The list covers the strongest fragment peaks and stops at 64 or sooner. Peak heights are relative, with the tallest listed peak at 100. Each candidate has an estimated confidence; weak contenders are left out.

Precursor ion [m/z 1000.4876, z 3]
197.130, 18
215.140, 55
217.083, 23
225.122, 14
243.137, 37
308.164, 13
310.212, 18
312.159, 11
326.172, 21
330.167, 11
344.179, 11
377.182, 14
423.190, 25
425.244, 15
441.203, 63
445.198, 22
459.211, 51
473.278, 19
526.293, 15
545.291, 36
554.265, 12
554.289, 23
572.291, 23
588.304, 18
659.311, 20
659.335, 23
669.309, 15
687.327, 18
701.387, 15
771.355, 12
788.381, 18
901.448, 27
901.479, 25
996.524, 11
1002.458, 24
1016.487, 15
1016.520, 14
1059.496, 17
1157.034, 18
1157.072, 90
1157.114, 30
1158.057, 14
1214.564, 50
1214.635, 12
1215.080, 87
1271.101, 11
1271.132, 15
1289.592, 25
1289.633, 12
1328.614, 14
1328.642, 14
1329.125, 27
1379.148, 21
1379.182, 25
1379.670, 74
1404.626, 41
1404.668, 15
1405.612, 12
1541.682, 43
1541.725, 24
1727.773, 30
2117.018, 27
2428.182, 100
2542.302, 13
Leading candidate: ELTDIDPVLYIWHDC[+57.0215]LDLENPC[+57.0215]LR 0.99
Modifications: carbamidomethylation on C15 and carbamidomethylation on C22; Error: +6.8 ppm; Precursor neutral mass: 2998.441 Da; Order not shown by the fragments: E1-L2, P7-V8, Y10-I11, C15-L16, P21-R24
Fragment assignments:
545.291 y4
659.335 y5
330.167 y5++
788.381 y6
901.448 y7
1016.487 y8
1289.592 y10
1404.626 y11
1541.682 y12
771.355 y12++
1727.773 y13
1002.458 y15++
2117.018 y16
1157.072 y18++
2428.182 y19
1214.564 y19++
1271.132 y20++
1328.642 y21++
1379.148 y22++
243.137 b2
344.179 b3
459.211 b4
572.291 b5
687.327 b6
996.524 b9
225.122 b2-H2O
326.172 b3-H2O
441.203 b4-H2O
554.289 b5-H2O
669.309 b6-H2O
1404.668 b23-NH3++
215.140 a2
197.130 int PV
217.083 int TD
310.212 int PVL
312.159 int DPV
425.244 int IDPV
445.198 int TDID
473.278 int PVLY

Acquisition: The sample was obtained from Strongyloides stercoralis. 10,000 iL3 lysed in RapiGest/TEAB with sonication; reduced (TCEP), alkylated (iodoacetamide), trypsin-digested, C18 cleanup. Micro-LC (Halo C18) and nano-LC (PepMap C18) with TripleTOF 5600+ DDA; searched with ProteinPilot/Mascot against S. stercoralis UniProt. Recorded for this sample: material: infective third-stage larvae (iL3); time: 3 days agar plate culture; extract: RapiGest SF in TEAB lysate, tryptic digest. Cleaved with trypsin. Measured on TripleTOF 5600.